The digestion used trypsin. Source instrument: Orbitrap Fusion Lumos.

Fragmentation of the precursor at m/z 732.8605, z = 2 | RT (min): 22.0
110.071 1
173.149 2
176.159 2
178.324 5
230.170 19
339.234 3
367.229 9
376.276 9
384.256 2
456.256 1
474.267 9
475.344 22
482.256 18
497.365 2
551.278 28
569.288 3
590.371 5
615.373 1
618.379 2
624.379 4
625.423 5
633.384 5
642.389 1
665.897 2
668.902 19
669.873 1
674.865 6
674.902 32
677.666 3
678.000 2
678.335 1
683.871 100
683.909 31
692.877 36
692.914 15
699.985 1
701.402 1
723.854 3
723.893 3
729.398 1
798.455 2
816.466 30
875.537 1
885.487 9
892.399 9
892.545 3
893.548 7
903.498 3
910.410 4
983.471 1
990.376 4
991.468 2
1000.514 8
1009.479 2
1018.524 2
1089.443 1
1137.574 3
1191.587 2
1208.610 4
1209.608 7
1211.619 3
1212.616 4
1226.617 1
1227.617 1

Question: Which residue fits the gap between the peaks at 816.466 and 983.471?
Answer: The separation is 167.005, consistent with serine (S) with phosphorylation at residue mass 166.998.

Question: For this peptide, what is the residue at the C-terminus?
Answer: K (lysine).

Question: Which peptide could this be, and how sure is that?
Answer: [TMT6plex]-HDS[Phospho]PEDVK[TMT6plex], probability 99%

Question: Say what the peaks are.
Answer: 110.071: immonium H, 230.170: whole tag, 339.234: a1, 367.229: b1, 376.276: y1, 475.344: y2, 482.256: b2, 551.278: b3-98, 590.371: y3, 683.871: prec-98^2, 701.402: y4-18, 723.854: prec-18^2, 798.455: y5-18, 816.466: y5, 885.487: y6-98, 892.399: b6-98, 983.471: y6, 990.376: b6, 991.468: b7-98, 1000.514: y7-98, 1089.443: b7

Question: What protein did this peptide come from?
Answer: Stress-induced-phosphoprotein 1 (Stip1, Q60864), residues 479 to 486.